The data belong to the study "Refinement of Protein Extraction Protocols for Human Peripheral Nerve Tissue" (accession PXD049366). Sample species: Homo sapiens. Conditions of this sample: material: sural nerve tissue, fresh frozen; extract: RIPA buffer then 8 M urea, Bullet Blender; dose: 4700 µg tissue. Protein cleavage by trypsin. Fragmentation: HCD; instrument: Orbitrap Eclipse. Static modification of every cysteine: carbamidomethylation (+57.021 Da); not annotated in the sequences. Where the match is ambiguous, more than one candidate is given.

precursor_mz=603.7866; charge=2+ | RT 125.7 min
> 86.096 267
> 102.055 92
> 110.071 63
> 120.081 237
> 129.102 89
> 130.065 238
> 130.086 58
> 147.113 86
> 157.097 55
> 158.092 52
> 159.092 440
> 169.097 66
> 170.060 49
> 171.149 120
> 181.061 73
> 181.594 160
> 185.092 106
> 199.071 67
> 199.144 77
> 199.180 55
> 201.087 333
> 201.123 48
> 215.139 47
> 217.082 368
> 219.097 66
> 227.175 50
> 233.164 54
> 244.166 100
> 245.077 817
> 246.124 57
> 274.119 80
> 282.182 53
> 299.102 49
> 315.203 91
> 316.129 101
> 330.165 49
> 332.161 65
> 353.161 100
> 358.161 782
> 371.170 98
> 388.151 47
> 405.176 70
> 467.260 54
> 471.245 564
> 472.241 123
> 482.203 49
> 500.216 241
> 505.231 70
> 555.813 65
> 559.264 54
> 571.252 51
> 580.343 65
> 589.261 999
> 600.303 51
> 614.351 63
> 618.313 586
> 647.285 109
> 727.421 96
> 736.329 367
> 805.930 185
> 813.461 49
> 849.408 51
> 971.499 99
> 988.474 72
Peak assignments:
y5: 589.26
b2: 245.08
b3: 358.16
b5: 618.31
b4: 471.25
imm(W): 159.09
a2: 217.08
y6: 736.33
y2-H2O: 201.09
imm(L/I): 86.10
PSWE internal: 500.22
imm(F): 120.08
PS internal: 185.09
WE internal: 316.13
PSW-H2O internal: 353.16
PSW internal: 371.17
imm(E): 102.06
SW internal: 274.12
b8: 988.47
y3: 405.18
y2: 219.10
FPS internal: 332.16
SW-CO internal: 246.12
PS-CO internal: 157.10
LL-CO internal: 199.18
y5-H2O: 571.25
y7: 849.41
b5-H2O: 600.30
LL internal: 227.18
a3: 330.17
Match: DELLFPSWEA
How sure: confident, 99%
PTMs: none | Chemical formula: C57H79N11O18 | Matched intensity: 72% | Bonds covered: 6 of 9 | From protein: Collagen alpha-1(XVIII) chain (COL18A1, P39060) | Protein positions: 1647-1656 | Species: Homo sapiens | Observed mass: 1205.559 Da | Order not shown by the fragments: D1-E2, P6-S7, E9-A10